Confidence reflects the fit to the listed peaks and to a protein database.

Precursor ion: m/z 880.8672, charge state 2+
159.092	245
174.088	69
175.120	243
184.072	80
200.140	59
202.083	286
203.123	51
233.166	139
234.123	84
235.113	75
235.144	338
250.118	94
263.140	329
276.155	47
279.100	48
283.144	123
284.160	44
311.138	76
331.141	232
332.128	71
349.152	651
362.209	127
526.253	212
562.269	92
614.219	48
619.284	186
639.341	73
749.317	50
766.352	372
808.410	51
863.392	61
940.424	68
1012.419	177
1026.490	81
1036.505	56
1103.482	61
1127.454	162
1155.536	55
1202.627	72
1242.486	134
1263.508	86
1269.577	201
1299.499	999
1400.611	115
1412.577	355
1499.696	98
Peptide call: NSFIGDDMDFGGNTDR
Certainty: very high, 99%
Mods: none; Calculated mass: 1759.7108 Da; Error: +5.1 ppm; Bond coverage: 10 of 15; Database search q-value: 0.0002; Precursor neutral mass: 1759.720 Da; Residues the ladder does not order: N1-S2, M8-D9, G12-D15
Ion assignments: {"a2": 174.088, "y1": 175.120, "b2-18": 184.072, "b2": 202.083, "b3-18": 331.141, "b3-17": 332.128, "b3": 349.152, "y5": 562.269, "y6": 619.284, "b7": 749.317, "y7": 766.352, "y9": 1012.419, "y10": 1127.454, "y11": 1242.486, "y12": 1299.499, "y13": 1412.577}

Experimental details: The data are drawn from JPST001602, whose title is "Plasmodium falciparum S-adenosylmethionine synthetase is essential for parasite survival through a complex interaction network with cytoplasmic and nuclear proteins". Experimental condition: organism: Plasmodium falciparum; strain: NF54; extract: streptavidin pull-down of biotinylated proteins; method: nanoLC-MS/MS Orbitrap Exploris 480 DDA positive mode. For digestion, trypsin was used. Fragmentation technique: HCD.